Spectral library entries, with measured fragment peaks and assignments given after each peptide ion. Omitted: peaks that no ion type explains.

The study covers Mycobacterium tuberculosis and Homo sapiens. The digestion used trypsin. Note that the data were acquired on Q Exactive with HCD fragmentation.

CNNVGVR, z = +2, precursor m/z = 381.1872
112.09 5 immonium R-NH3
129.10 72 internal VG-CO
157.10 8 internal VG
158.09 18 y1-NH3
175.12 56 y1
186.12 13 internal NV-CO
190.06 4 a2
201.03 31 b2-NH3
214.12 3 internal NV
218.06 42 b2
257.16 6 y2-NH3
274.19 17 y2
314.18 10 y3-NH3
315.07 14 b3-NH3
331.21 100 y3
332.10 9 b3
413.25 4 y4-NH3
430.27 31 y4
527.29 14 y5-NH3
544.32 46 y5
641.34 5 y6-NH3
Estimated probability: 99%

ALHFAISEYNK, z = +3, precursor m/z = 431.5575
102.05 12 immonium E
110.07 100 immonium H
120.08 70 immonium F
129.10 72 y1-H2O
130.09 18 y1-NH3
136.08 72 immonium Y
147.11 25 y1
157.13 12 a2
243.14 12 y2-H2O
244.13 23 y2-NH3
261.15 44 y2
304.18 22 b3-H2O
322.19 79 b3
356.17 12 internal HFA
407.19 8 y3-NH3
424.22 38 y3
441.26 16 a4
469.25 45 b4
512.30 14 a5
535.25 11 y4-H2O
540.29 43 b5
553.26 14 y4
640.29 32 y5
Estimated probability: 99%